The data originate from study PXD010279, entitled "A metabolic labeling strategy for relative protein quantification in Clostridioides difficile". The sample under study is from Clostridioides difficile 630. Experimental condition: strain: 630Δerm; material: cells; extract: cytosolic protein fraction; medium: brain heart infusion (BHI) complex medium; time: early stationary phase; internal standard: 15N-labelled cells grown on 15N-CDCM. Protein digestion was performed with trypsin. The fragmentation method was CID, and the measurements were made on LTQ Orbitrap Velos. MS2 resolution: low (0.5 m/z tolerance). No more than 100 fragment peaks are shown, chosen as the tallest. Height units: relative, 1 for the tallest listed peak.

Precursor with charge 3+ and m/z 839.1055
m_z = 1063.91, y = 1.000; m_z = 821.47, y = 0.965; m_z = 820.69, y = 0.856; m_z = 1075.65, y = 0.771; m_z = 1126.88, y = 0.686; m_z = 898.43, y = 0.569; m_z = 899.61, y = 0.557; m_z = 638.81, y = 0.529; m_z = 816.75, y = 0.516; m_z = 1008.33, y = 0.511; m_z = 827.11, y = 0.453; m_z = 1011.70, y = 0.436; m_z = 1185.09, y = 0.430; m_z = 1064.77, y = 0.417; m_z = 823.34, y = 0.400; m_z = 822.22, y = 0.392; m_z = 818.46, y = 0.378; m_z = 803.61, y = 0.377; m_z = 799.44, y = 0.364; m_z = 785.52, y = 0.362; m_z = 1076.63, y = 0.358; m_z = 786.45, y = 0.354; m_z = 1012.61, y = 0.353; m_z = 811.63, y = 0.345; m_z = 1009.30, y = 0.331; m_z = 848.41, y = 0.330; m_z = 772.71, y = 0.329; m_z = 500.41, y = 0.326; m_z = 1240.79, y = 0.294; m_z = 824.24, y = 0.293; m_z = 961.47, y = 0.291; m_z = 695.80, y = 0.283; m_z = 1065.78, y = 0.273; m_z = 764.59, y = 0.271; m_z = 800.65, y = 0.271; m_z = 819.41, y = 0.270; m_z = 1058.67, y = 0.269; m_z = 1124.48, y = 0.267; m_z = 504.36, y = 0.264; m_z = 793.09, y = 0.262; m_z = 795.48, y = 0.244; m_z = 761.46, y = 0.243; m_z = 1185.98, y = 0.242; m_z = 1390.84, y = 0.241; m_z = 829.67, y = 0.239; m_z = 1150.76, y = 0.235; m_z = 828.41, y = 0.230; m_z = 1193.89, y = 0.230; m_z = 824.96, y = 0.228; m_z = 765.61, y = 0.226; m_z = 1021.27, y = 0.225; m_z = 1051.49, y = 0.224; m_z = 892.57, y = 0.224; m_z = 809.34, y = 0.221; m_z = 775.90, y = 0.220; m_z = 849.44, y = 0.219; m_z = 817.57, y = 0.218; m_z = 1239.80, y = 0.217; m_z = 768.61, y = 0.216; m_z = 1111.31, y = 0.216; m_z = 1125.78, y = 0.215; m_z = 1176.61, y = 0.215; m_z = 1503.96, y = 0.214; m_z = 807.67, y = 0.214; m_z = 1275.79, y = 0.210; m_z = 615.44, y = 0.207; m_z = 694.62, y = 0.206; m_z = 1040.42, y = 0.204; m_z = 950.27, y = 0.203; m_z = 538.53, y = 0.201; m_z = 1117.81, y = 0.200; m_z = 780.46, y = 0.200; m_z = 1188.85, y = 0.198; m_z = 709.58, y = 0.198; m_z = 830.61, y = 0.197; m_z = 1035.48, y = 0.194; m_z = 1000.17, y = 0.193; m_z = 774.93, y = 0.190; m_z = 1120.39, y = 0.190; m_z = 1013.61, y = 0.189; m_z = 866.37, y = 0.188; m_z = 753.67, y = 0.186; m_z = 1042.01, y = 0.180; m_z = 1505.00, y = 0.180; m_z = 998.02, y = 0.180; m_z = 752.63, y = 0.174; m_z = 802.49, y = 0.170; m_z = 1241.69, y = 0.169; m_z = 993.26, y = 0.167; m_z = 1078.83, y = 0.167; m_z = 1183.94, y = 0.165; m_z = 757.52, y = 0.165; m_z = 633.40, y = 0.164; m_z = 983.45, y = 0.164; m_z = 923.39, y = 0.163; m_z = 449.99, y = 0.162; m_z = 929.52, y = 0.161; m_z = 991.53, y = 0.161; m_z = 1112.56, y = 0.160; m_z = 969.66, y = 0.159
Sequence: RLDDN(deam)GNIILDSINISKEDLEK
Estimated confidence: 65%
Alternative assignments: RLDDNGNIILDSINISKEDLEK via the M+1 peak (15%); RLDDNGN(deam)IILDSINISKEDLEK (15%)
Species: Clostridioides difficile
Peak identities for the leading candidate: 504.36 = y4 | 633.40 = y5 | 761.46 = y6 | 848.41 = y7 | 961.47 = y8 | 1075.65 = y9 | 538.53 = y9^2+ | 1188.85 = y10 | 1275.79 = y11 | 638.81 = y11^2+ | 1390.84 = y12 | 1503.96 = y13 | 752.63 = y13^2+ | 809.34 = y14^2+ | 500.41 = b4 | 1125.78 = b10 | 1240.79 = b11 | 1063.91 = b19^2+ | 1185.09 = b21^2+ | 1058.67 = y9-17 | 849.44 = y7 M+1 | 1076.63 = y9 M+1 | 1241.69 = b11 M+1 | 1505.00 = y13 M+1